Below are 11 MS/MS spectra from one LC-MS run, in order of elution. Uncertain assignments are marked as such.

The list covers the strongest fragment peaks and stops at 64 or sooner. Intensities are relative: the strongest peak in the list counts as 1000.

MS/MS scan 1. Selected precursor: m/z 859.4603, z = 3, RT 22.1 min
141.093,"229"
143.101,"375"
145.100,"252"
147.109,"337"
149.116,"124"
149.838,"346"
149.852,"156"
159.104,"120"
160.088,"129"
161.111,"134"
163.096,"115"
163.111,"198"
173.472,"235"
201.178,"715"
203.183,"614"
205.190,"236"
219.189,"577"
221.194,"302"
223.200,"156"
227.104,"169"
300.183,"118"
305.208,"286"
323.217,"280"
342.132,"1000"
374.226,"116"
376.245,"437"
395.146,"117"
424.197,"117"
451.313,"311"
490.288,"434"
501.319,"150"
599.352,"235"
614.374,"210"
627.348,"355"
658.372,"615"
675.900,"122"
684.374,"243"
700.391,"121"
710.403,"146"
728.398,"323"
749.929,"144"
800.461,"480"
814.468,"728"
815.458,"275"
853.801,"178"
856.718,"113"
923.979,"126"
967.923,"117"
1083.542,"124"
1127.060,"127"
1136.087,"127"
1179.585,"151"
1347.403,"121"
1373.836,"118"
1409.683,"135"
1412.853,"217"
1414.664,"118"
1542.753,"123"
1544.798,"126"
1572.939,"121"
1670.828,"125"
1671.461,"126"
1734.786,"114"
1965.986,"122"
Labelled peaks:
451.313 → y1 +K[+304.2054]
614.374 → y2 +Y
1373.836 → y6
923.979 → y10^2
376.245 → b1 +[+304.2054]-A
490.288 → b2 +N
627.348 → b3 +H
728.398 → b4 +T
599.352 → a3
305.208 → cleaved tag
Putative IDs:
#1 [+304.2054]-ANHTPESC[+57.0215]PETK[+304.2054]YK[+304.2054] selected as M+2: 0.99

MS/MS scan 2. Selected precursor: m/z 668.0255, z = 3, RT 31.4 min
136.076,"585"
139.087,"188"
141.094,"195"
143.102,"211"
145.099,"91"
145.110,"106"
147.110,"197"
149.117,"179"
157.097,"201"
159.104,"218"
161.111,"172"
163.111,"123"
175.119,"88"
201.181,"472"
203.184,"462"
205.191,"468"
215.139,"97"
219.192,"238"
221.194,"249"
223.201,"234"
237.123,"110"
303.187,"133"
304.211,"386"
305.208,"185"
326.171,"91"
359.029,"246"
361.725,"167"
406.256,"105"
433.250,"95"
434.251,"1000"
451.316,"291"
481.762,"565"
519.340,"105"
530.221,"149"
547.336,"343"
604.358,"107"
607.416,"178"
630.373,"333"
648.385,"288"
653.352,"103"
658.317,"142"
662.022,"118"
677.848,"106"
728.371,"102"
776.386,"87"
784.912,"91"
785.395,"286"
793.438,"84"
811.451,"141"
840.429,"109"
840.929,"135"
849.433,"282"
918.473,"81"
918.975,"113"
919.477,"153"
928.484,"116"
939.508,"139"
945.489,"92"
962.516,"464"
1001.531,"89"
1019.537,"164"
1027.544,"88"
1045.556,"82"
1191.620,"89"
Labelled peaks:
451.316 → y1 +K[+304.2054]
607.416 → y2 +R
304.211 → y2^2
361.725 → y3^2 +D
962.516 → y5 +E[-18.0106]E
481.762 → y5^2
1191.620 → y7 +QT
677.848 → y8^2 +Y
728.371 → y9^2 +T
784.912 → y10^2 +L
434.251 → b1 +[+304.2054]-E
547.336 → b2 +L
648.385 → b3 +T
811.451 → b4 +Y
939.508 → b5 +Q
776.386 → b10^2
945.489 → y5-NH3
1045.556 → y6-H2O
630.373 → b3-H2O
793.438 → b4-H2O
406.256 → a1
519.340 → a2
662.022 → prec-H2O^3
1001.531 → prec^2
215.139 → internal-LT
136.076 → immonium Y
Putative IDs:
#1 [+304.2054]-ELTYQTE[-18.0106]EDRK[+304.2054]: 0.40
#2 [+304.2054]-ELTYQTEE[-18.0106]DRK[+304.2054]: 0.40
#3 [+304.2054]-ELTYQTEED[-18.0106]RK[+304.2054]: 0.10
Too few site-determining ions to place the modification firmly.

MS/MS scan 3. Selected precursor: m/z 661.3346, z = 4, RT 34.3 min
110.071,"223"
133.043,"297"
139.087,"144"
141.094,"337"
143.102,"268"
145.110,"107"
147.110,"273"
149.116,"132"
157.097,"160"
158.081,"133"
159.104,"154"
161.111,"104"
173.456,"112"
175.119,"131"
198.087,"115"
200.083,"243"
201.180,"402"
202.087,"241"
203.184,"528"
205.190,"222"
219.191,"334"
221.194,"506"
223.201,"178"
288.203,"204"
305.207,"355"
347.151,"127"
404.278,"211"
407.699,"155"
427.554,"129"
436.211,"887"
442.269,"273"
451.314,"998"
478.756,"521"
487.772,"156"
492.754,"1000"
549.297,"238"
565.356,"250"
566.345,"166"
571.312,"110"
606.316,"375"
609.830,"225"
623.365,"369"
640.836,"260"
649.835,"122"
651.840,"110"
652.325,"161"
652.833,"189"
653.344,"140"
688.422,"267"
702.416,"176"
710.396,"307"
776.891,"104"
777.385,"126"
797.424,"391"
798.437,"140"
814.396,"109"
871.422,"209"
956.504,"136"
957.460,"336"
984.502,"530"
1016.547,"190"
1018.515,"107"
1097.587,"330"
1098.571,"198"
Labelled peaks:
451.314 → y1 +K[+304.2054]
566.345 → y2 +D
623.365 → y3 +G
710.396 → y4 +S
797.424 → y5 +S
957.460 → y6 +C[+57.0215]
442.269 → b1 +[+304.2054]-H
571.312 → b2 +E
814.396 → b4 +NE
407.699 → b4^2
871.422 → b5 +G
436.211 → b5^2
984.502 → b6 +L
492.754 → b6^2
1097.587 → b7 +I
549.297 → b7^2
606.316 → b8^2 +N
649.835 → b9^2 +S
640.836 → b9-H2O^2
776.891 → b12-H2O^2
777.385 → b12-NH3^2
956.504 → a6
110.071 → immonium H
133.043 → immonium C(cam)
Putative IDs:
#1 [+304.2054]-HENEGLINSGQSLC[+57.0215]SSGDK[+304.2054] selected as M+2: 0.98

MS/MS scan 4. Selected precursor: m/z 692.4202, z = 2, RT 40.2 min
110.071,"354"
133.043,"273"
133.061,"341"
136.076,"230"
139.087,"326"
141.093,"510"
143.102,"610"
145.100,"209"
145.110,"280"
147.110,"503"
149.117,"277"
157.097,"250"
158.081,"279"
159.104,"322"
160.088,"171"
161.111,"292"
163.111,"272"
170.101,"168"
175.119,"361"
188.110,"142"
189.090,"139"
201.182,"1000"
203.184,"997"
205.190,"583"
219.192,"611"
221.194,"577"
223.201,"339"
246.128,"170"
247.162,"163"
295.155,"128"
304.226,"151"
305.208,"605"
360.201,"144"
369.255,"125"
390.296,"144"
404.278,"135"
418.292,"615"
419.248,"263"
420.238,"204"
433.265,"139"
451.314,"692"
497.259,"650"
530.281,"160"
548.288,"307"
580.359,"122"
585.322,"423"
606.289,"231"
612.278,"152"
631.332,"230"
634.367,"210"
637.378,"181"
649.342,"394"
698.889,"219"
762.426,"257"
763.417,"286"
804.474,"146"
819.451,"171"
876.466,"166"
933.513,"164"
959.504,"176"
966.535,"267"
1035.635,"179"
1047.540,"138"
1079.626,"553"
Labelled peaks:
451.314 → y1 +K[+304.2054]
580.359 → y2 +E
637.378 → y3 +G
966.535 → y6 +SEL
418.292 → b1 +[+304.2054]-I
634.367 → b3 +SE
804.474 → b5 +LG
933.513 → b6 +E
390.296 → a1
Putative IDs:
#1 [+304.2054]-ISELGEK[+304.2054]: 0.35
#2 [+304.2054]-LSVEAEK[+304.2054]: 0.30
#3 [+304.2054]-ISEIGEK[+304.2054]: 0.05

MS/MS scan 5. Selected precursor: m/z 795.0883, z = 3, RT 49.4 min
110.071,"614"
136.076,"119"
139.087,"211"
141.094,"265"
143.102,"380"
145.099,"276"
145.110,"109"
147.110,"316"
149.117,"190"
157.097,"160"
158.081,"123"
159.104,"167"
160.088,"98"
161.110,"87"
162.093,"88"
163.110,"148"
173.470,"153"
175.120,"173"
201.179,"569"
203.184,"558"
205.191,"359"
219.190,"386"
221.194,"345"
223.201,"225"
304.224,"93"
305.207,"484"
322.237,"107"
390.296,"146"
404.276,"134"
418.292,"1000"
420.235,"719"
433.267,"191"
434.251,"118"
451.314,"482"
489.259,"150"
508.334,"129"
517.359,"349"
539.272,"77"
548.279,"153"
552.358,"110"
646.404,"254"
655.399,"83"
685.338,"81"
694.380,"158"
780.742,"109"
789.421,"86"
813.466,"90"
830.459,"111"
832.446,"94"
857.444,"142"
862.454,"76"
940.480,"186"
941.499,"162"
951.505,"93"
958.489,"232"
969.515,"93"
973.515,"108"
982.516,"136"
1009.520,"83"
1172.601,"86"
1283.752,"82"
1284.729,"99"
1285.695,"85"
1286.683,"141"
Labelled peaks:
451.314 → y1 +K[+304.2054]
508.334 → y2 +G
655.399 → y3 +F
813.466 → y5 +SA
1172.601 → y9
1285.695 → y10 +I
433.267 → b1 +[+304.2054]-Q
694.380 → b3 +FN
857.444 → b4 +Y
958.489 → b5 +T
548.279 → b6^2 +H
434.251 → y6-NH3^2
940.480 → b5-H2O
539.272 → b6-H2O^2
110.071 → immonium H
136.076 → immonium Y
Putative IDs:
#1 [+304.2054]-QFNYTHIC[+57.0215]AGASAFGK[+304.2054] selected as M+3: 0.99

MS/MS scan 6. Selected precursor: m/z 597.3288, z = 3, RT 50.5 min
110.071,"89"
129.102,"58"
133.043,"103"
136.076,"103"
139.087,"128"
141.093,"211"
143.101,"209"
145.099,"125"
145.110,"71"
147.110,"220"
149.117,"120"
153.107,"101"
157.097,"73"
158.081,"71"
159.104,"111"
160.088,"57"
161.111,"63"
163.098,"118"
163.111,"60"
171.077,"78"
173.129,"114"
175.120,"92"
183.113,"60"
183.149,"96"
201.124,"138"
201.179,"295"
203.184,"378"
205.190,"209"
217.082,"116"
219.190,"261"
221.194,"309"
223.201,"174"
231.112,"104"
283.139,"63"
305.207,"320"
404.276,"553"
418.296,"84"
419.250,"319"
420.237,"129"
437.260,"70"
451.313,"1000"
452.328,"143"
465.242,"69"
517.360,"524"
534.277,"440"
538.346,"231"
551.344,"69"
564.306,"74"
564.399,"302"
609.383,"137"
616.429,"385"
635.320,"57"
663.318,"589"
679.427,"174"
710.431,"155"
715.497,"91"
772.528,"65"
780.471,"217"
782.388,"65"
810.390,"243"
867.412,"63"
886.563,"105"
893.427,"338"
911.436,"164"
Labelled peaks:
451.313 → y1 +K[+304.2054]
564.399 → y2 +L
679.427 → y3 +D
780.471 → y4 +T
420.237 → b1 +[+304.2054]-N[+0.9840]
534.277 → b2 +N
663.318 → b3 +E
810.390 → b4 +F
911.436 → b5 +T
893.427 → b5-H2O
635.320 → a3
Putative IDs:
#1 [+304.2054]-N[+0.9840]NEFTVTDLK[+304.2054]: 0.65
#2 [+304.2054]-NN[+0.9840]EFTVTDLK[+304.2054]: 0.30
Too few site-determining ions to place the modification firmly.

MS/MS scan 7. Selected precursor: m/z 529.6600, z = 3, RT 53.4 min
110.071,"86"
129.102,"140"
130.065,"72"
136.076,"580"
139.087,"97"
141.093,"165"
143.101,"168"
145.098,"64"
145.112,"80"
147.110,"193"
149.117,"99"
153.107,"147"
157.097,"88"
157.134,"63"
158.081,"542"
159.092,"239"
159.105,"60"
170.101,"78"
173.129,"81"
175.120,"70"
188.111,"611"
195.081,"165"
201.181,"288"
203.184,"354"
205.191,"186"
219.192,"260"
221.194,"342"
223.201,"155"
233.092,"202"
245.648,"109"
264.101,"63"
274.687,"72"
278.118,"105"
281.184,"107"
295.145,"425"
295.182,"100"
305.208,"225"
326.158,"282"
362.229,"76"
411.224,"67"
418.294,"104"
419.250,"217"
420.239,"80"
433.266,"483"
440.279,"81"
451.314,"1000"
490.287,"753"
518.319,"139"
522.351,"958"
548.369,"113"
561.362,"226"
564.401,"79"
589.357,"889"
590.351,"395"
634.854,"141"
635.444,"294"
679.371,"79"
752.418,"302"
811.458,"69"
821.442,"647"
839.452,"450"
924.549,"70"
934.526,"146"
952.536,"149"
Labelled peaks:
451.314 → y1 +K[+304.2054]
522.351 → y2 +A
635.444 → y3 +L
433.266 → b1 +[+304.2054]-Q
490.287 → b2 +G
589.357 → b3 +V
752.418 → b4 +Y
839.452 → b5 +S
952.536 → b6 +L
821.442 → b5-H2O
934.526 → b6-H2O
561.362 → a3
811.458 → a5
129.102 → internal-GV-CO
157.097 → internal-GV
136.076 → immonium Y
305.208 → cleaved tag
Putative IDs:
#1 [+304.2054]-QGVYSLLAK[+304.2054]: 0.99

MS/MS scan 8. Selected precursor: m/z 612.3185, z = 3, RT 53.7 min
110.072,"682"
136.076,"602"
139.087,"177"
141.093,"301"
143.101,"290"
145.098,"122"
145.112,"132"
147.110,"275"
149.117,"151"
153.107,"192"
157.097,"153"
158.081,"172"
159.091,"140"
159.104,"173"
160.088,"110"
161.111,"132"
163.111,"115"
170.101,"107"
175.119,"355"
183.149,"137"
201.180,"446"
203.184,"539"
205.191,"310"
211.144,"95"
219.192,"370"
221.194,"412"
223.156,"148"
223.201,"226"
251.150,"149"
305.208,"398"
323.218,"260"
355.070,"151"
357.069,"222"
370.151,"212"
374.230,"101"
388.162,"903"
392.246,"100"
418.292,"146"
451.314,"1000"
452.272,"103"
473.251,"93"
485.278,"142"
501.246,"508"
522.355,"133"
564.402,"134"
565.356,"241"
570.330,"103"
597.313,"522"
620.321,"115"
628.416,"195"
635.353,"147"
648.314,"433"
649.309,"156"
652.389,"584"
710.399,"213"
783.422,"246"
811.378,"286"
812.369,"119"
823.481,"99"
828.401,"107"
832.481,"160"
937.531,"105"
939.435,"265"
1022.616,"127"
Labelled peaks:
451.314 → y1 +K[+304.2054]
565.356 → y2 +N
652.389 → y3 +S
783.422 → y4 +M
388.162 → b3 +SYH
501.246 → b4 +I
648.314 → b5 +F
811.378 → b6 +Y
939.435 → b7 +Q
370.151 → b3-H2O
473.251 → a4
620.321 → a5
110.072 → immonium H
136.076 → immonium Y
Putative IDs:
#1 SYHIFYQIMSNK[+304.2054]: 0.99

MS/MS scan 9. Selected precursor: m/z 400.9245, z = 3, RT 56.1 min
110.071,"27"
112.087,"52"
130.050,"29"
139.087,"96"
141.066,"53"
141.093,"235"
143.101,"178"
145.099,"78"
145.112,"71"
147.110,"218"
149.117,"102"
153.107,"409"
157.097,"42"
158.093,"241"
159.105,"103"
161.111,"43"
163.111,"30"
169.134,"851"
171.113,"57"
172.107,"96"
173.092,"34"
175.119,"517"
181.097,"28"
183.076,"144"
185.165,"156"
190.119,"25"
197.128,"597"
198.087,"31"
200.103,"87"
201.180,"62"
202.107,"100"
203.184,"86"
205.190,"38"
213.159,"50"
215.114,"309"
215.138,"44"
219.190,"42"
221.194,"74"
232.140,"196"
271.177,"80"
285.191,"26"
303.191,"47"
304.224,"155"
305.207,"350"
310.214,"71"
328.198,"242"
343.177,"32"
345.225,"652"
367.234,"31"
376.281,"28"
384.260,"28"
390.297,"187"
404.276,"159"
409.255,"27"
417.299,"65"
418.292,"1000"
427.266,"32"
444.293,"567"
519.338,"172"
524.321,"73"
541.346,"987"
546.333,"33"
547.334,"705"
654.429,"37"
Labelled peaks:
175.119 → y1 +R
232.140 → y2 +G
345.225 → y3 +I
444.293 → y4 +V
541.346 → y5 +P
271.177 → y5^2
654.429 → y6 +I
547.334 → b2 +[+304.2054]-IE
158.093 → y1-NH3
215.114 → y2-NH3
328.198 → y3-NH3
427.266 → y4-NH3
524.321 → y5-NH3
169.134 → internal-PV-CO
171.113 → internal-IG
185.165 → internal-VI-CO
197.128 → internal-PV
213.159 → internal-VI
310.214 → internal-IPV
367.234 → internal-PVIG
112.087 → immonium R-NH3
Putative IDs:
#1 [+304.2054]-IEIPVIGR: 0.99

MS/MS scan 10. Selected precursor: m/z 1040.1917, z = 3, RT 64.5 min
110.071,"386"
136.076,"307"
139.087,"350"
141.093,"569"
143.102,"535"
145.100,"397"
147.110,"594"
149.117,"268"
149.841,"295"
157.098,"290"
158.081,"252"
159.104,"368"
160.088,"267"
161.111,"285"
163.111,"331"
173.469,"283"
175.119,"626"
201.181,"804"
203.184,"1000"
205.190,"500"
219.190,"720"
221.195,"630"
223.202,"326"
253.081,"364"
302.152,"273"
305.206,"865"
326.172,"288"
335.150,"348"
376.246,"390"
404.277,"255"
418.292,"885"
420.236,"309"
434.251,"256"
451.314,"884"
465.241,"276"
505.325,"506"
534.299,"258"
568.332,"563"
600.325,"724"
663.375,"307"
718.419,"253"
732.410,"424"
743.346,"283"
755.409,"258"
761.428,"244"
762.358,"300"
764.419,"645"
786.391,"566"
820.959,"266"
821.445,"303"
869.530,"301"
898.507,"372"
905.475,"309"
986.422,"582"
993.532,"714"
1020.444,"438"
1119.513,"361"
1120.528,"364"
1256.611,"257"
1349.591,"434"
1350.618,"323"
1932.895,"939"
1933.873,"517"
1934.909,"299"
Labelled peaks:
175.119 → y1 +R
335.150 → y2 +C[+57.0215]
762.358 → y6
1020.444 → y8 +EE
1119.513 → y9 +V
1349.591 → y11 +TE
600.325 → b5^2
764.419 → b8^2 +LSQ
820.959 → b9^2 +L
534.299 → b4-NH3^2
755.409 → b8-H2O^2
Putative IDs:
#1 [+304.2054]-K[+304.2054]M[+15.9949]EADLSQLQTEVEEAVQEC[+57.0215]R selected as M+1: 0.85

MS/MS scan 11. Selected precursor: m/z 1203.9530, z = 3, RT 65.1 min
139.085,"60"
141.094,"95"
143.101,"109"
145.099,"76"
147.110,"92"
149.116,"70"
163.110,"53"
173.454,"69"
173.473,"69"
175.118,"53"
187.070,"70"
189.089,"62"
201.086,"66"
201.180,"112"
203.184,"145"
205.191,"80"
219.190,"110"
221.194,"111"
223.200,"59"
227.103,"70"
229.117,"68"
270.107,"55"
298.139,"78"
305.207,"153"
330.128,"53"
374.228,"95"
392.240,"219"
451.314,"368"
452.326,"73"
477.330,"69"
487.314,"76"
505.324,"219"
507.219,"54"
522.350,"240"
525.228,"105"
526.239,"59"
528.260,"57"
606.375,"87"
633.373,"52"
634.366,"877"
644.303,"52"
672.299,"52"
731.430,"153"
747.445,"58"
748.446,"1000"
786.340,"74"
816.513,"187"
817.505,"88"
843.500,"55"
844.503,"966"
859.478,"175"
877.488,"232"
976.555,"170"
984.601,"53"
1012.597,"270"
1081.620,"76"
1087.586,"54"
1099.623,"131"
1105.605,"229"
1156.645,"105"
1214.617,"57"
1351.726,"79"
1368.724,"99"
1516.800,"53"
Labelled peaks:
451.314 → y1 +K[+304.2054]
522.350 → y2 +A
748.446 → y4 +PE
877.488 → y5 +E
976.555 → y6 +V
1105.605 → y7 +E
1351.726 → y9 +FV
392.240 → b1 +[+304.2054]-S
505.324 → b2 +L
634.366 → b3 +E
731.430 → b4 +P
844.503 → b5 +L
1012.597 → b7 +PA
1099.623 → b8 +S
1156.645 → b9 +G
1368.724 → b11 +PD
859.478 → y5-H2O
1087.586 → y7-H2O
487.314 → b2-H2O
1081.620 → b8-H2O
477.330 → a2
606.375 → a3
816.513 → a5
984.601 → a7
187.070 → internal-GE
201.086 → internal-EA
227.103 → internal-EP
229.117 → internal-VE
270.107 → internal-GPD
298.139 → internal-PEA
330.128 → internal-EEA
525.228 → internal-PASGPD
Putative IDs:
#1 [+304.2054]-SLEPLPASGPDFGGLGEEAEFVEVEPEAK[+304.2054] selected as M+1: 0.99

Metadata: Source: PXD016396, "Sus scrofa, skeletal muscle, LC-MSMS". The sample comes from Sus scrofa domesticus. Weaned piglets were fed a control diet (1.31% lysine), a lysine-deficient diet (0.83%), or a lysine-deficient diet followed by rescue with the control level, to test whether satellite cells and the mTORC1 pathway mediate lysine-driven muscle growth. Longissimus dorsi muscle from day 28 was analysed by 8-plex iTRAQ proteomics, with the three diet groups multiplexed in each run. The sample: run type: fraction series; strain: Duroc x Landrace x Large White crossbred; material: longissimus dorsi skeletal muscle; multiplexed diets: control (1.31% lysine), lysine deficiency (0.83% lysine), lysine rescue, pooled reference; fraction: 8. The proteins were cleaved with trypsin. Recorded with HCD fragmentation (instrument: Orbitrap Fusion).